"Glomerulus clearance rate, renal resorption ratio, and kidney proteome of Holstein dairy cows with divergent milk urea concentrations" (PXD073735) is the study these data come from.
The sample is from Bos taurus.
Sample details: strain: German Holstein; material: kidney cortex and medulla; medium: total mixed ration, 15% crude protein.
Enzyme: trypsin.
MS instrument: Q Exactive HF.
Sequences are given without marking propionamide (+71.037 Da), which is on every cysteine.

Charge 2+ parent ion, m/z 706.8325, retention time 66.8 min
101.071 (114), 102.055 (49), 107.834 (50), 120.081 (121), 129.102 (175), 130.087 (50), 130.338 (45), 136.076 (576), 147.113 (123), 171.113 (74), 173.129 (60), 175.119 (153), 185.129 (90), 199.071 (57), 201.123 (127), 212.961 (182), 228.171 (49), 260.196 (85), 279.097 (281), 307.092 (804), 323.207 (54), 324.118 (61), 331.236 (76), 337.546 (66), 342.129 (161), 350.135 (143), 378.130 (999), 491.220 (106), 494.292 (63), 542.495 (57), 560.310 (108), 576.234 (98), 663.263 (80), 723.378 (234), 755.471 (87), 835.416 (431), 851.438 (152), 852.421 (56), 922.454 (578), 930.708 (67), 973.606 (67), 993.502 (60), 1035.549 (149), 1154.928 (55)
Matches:
- (+27.99)-DYALSPEDYALK [very likely, 85%]
Calculated mass: 1411.6507 Da
Mass error: -0.2 ppm
Explained intensity: 73%
Bond coverage: 8 of 11
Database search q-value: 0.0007
Protein: Cathepsin D (CTSD, P80209)
Location: 324-335
Measured neutral mass: 1411.650 Da
Annotation: 102.06: immonium E, 129.10: y1-H2O, 130.09: y1-NH3, 136.08: immonium Y, 147.11: y1, 173.13: internal LS-CO, 185.13: internal AL, 201.12: internal LS, 260.20: y2, 279.10: a2, 307.09: b2, 324.12: internal PED-H2O, 331.24: y3, 342.13: internal PED, 350.14: a3, 378.13: b3, 491.22: b4, 494.29: y4, 576.23: internal PEDYA, 835.42: y7, 922.45: y8, 1035.55: y9